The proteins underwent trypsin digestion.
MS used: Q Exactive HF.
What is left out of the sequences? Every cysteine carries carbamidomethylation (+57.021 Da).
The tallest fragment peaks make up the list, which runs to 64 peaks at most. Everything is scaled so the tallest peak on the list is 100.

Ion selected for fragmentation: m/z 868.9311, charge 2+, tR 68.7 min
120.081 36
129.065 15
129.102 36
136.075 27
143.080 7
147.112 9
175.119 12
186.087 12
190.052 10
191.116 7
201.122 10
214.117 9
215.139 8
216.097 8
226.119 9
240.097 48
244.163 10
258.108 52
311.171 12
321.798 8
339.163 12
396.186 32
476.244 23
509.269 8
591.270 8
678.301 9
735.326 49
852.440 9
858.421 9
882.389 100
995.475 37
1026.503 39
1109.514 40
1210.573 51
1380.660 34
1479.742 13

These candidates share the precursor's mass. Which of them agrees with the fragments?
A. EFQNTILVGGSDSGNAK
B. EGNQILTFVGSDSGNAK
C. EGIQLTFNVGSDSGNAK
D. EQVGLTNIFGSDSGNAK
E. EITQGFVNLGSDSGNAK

(D)
Series b and y, matched ions: 5 for A, 5 for B, 5 for C, 12 for D and 5 for E.

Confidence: very likely, 90%
Ion assignments:
imm F	120.081
y1-H2O	129.102
y1	147.112
int NA	186.087
y2-NH3	201.122
int LT	215.139
int TN	216.097
b2-H2O	240.097
b2	258.108
b3-H2O	339.163
b4-H2O	396.186
y5	476.244
b5-H2O	509.269
y6	591.270
y7	678.301
y8	735.326
y9	882.389
y10	995.475
y11	1109.514
y12	1210.573
y14	1380.660
y15	1479.742